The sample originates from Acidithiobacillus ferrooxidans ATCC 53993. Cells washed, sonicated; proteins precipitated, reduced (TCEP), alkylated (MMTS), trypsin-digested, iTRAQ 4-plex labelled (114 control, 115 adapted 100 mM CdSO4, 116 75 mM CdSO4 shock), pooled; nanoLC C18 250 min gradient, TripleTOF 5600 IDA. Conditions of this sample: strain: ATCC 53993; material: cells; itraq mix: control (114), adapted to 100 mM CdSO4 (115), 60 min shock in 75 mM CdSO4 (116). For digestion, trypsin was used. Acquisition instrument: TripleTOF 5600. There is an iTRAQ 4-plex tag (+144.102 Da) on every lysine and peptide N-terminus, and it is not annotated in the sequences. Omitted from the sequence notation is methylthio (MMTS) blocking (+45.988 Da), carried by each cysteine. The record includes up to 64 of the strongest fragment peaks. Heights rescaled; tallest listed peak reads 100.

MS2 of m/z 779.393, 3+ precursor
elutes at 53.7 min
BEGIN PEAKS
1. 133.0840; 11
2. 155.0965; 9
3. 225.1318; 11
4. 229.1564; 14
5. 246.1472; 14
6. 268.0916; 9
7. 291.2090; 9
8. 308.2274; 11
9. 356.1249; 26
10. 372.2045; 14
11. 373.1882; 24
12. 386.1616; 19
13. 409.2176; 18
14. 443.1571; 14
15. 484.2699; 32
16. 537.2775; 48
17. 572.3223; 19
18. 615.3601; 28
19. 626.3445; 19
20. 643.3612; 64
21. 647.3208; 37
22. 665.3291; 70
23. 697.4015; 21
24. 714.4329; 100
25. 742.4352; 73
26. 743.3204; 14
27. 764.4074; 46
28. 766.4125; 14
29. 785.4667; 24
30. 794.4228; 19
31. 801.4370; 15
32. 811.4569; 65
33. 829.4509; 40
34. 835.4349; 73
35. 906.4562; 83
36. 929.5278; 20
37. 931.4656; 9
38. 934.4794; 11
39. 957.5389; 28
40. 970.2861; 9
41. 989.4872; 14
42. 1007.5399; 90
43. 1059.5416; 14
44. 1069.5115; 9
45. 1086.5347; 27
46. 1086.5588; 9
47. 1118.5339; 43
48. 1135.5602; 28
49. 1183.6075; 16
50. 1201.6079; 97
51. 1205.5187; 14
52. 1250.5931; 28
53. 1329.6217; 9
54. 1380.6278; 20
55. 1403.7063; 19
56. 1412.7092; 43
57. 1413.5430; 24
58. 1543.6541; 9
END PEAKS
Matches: {"AREAAVSQEDQTAAVQQYAR": "secure"}
Modifications: only the fixed ones
Elemental formula: C94[13C]3H158N31[15N]O35
Calculated monoisotopic mass: 2335.1638 Da
Explained intensity: 58%
Backbone bonds with an ion: 13 of 19
From protein: 30S ribosomal protein S1 (DN052_02460, A0A2W1K5E4)
Protein's organism: Acidithiobacillus ferrooxidans
Measured neutral mass: 2335.157 Da
Order taken from the database: A1-A4, T12-A13, Y18-R20
Peak labels:
BEGIN PEAKS
1. 133.0840; 11 "none"
2. 155.0965; 9 "none"
3. 225.1318; 11 "none"
4. 229.1564; 14 "none"
5. 246.1472; 14 "none"
6. 268.0916; 9 "none"
7. 291.2090; 9 "none"
8. 308.2274; 11 "none"
9. 356.1249; 26 "none"
10. 372.2045; 14 "none"
11. 373.1882; 24 "none"
12. 386.1616; 19 "none"
13. 409.2176; 18 "y_3"
14. 443.1571; 14 "none"
15. 484.2699; 32 "b_3-NH3"
16. 537.2775; 48 "y_4"
17. 572.3223; 19 "b_4"
18. 615.3601; 28 "none"
19. 626.3445; 19 "b_5-NH3"
20. 643.3612; 64 "b_5"
21. 647.3208; 37 "none"
22. 665.3291; 70 "y_5"
23. 697.4015; 21 "none"
24. 714.4329; 100 "a_6"
25. 742.4352; 73 "b_6"
26. 743.3204; 14 "none"
27. 764.4074; 46 "y_6"
28. 766.4125; 14 "none"
29. 785.4667; 24 "none"
30. 794.4228; 19 "none"
31. 801.4370; 15 "none"
32. 811.4569; 65 "b_7-H2O"
33. 829.4509; 40 "b_7"
34. 835.4349; 73 "y_7"
35. 906.4562; 83 "none"
36. 929.5278; 20 "a_8"
37. 931.4656; 9 "none"
38. 934.4794; 11 "none"
39. 957.5389; 28 "b_8"
40. 970.2861; 9 "none"
41. 989.4872; 14 "none"
42. 1007.5399; 90 "y_9"
43. 1059.5416; 14 "none"
44. 1069.5115; 9 "none"
45. 1086.5347; 27 "none"
46. 1086.5588; 9 "b_9"
47. 1118.5339; 43 "none"
48. 1135.5602; 28 "none"
49. 1183.6075; 16 "none"
50. 1201.6079; 97 "b_10"
51. 1205.5187; 14 "none"
52. 1250.5931; 28 "y_11"
53. 1329.6217; 9 "none"
54. 1380.6278; 20 "none"
55. 1403.7063; 19 "none"
56. 1412.7092; 43 "b_12-H2O"
57. 1413.5430; 24 "none"
58. 1543.6541; 9 "none"
END PEAKS